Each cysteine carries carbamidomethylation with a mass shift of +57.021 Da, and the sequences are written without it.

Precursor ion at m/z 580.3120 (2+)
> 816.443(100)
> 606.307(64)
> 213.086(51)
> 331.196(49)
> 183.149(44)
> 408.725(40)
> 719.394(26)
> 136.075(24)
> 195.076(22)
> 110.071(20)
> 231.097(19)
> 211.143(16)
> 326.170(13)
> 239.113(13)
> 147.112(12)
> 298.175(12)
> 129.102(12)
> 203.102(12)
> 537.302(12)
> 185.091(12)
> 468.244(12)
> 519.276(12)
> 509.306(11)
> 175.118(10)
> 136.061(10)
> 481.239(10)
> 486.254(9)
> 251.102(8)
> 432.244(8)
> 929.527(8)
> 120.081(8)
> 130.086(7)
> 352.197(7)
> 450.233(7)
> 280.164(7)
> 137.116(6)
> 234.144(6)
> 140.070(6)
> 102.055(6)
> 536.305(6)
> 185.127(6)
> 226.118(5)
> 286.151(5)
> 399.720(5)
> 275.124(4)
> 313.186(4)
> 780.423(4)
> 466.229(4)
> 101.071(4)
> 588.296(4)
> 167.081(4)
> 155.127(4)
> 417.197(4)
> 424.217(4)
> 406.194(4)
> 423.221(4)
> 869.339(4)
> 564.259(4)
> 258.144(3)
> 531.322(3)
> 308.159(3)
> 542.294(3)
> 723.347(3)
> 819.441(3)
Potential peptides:
* ETLPISSTPSK, probability 0.99
Elemental formula: C50H86N12O19
Precursor error: -3.2 ppm
Explained intensity: 69%
Bond coverage: 9 of 10
Source protein: Forkhead box protein M1 (FOXM1, Q08050)
Location: 604-614
Organism: Homo sapiens
Fragment annotation: {"y1+": 147.11, "y2+": 234.14, "y3+": 331.20, "y4+": 432.24, "y5+": 519.28, "y6+": 606.31, "y7+": 719.39, "y8+": 816.44, "y8++": 408.73, "y9+": 929.53, "b2+": 231.10, "y1-H2O+": 129.10, "y1-NH3+": 130.09, "y3-H2O+": 313.19, "y6-H2O+": 588.30, "y8-H2O++": 399.72, "b2-H2O+": 213.09, "b3-H2O+": 326.17, "b4-H2O+": 423.22, "b5-H2O+": 536.31, "a1+": 102.06, "a2+": 203.10, "int(PS-H2O)": 167.08, "int(LP-CO)": 183.15, "int(PS)": 185.09, "int(LP)": 211.14, "int(PIS-H2O)": 280.16, "int(PIS)": 298.18, "int(PISST)": 486.25}

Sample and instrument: The sample was prepared from Homo sapiens. Protein digestion was performed with trypsin. Spectra were acquired by HCD fragmentation.